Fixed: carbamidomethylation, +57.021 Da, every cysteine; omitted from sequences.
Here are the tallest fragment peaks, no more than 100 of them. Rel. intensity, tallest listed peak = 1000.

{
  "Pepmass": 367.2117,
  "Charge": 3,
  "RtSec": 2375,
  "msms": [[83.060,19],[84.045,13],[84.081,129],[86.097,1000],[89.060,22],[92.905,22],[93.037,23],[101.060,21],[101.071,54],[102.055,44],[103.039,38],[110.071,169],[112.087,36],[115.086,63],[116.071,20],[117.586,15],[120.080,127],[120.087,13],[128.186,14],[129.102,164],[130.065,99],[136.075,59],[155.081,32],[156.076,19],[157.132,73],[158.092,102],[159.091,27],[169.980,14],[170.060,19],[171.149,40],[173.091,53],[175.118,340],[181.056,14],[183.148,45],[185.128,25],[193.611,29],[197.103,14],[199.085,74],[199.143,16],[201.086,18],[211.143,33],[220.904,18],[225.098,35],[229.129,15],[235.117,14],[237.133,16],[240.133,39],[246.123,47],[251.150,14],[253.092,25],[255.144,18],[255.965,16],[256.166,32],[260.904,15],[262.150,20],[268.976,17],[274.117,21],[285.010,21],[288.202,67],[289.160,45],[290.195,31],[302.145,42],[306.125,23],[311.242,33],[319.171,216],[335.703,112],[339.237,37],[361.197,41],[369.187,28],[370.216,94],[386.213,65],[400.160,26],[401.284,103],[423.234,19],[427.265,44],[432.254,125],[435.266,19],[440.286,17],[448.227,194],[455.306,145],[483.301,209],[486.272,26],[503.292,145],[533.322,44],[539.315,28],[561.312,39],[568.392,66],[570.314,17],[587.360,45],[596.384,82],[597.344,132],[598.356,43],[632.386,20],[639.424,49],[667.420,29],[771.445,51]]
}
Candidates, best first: {"AEKPLLSWR": "near certain"}
Chemical formula: C51H82N14O13 | Calculated mass: 1098.6186 Da | Precursor error: -4.8 ppm | Share of listed intensity explained: 37% | Cleavages seen: 6 of 8 | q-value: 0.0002 | Organism: Nitrospira moscoviensis | Order not fixed by the main ion series: A1-E2, P4-L5
Peak identities: 86.097 = imm. L/I, 175.118 = y1, 448.227 = y3, 84.081 = imm. K-NH3, 158.092 = y1-NH3, 370.216 = b7++, 173.091 = a2, 771.445 = y6, 102.055 = imm. E, 361.197 = y2, 561.312 = y4, 339.237 = internal KPL, 112.087 = imm. R-NH3, 539.315 = b5, 159.091 = imm. W, 201.086 = b2, 84.045 = imm. E-H2O
Probable co-eluting peptide: RGVGLLAIGSR/3 at m/z 366.89, with 262.150 = y2, 319.171 = y3, 432.254 = y4, 483.301 = b5, 503.292 = y5, 596.384 = b6, 667.420 = b7

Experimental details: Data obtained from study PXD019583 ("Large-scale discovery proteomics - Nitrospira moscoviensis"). Material from Nitrospira moscoviensis was analysed. Sample details: run type: fraction series; strain: M-1; genome: NZ_CP011801.1; material: cells; medium: NOB mineral salts medium with nitrite; setting: membrane bioreactor, steady state; extract: soluble protein fraction, high pH reversed-phase fractionated; fraction: high pH fraction 6. The proteins had been digested by trypsin. Note that the instrument was Q Exactive.